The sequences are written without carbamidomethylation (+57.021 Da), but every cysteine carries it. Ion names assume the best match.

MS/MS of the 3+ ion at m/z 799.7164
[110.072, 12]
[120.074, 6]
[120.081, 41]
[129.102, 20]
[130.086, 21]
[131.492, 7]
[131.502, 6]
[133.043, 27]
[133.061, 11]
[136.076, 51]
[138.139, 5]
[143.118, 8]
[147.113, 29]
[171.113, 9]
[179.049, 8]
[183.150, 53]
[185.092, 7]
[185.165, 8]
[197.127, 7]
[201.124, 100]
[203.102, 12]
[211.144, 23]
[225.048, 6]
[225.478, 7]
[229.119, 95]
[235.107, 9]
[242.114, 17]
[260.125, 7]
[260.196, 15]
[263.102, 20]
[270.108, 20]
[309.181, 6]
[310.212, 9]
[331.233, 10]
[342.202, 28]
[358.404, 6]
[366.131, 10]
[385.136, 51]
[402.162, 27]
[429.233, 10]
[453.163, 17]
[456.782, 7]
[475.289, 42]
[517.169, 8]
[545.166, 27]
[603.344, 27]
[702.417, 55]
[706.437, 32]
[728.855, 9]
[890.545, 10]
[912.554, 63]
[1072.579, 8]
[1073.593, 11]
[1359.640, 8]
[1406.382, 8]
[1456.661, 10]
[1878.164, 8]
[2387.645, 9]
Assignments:
- 147.113: y1 +K
- 260.196: y2 +L
- 331.233: y3 +A
- 475.289: y5 +GS
- 603.344: y6 +Q
- 702.417: y7 +V
- 912.554: y9 +PI
- 456.782: y9(2+)
- 1072.579: y10 +C
- 1359.640: y13 +GDD
- 728.855: y14(2+) +P
- 229.119: b2 +DL
- 342.202: b3 +L
- 429.233: b4 +S
- 129.102: y1-18
- 130.086: y1-17
- 201.124: a2
- 183.150: PI-28 internal
- 211.144: PI internal
- 235.107: DF-28 internal
- 263.102: DF internal
- 270.108: PGD internal
- 310.212: PIV internal
- 366.131: SYD internal
- 385.136: PGDD internal
- 453.163: SSYD internal
- 545.166: PGDDC internal
- 120.081: imm F
- 133.043: imm C(cam)
- 136.076: imm Y
- 1073.593: y10 M+1
Best hit: DLLSSYDFPGDDCPIVQGSALK
Probability: 99%
Modifications: only the fixed ones
Elemental formula: C105H161N25O37S
Precursor error: +2.8 ppm
Intensity explained: 77%
Precursor neutral mass: 2396.127 Da
Residues the ladder does not order: D1-L2, S5-F8, G10-D12, P14-I15, G18-S19

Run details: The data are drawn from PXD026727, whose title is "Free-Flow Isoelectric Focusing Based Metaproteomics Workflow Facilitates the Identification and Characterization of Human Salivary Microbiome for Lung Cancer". Cleavage enzyme: trypsin. Acquisition details: instrument Q Exactive Plus, fragmentation HCD.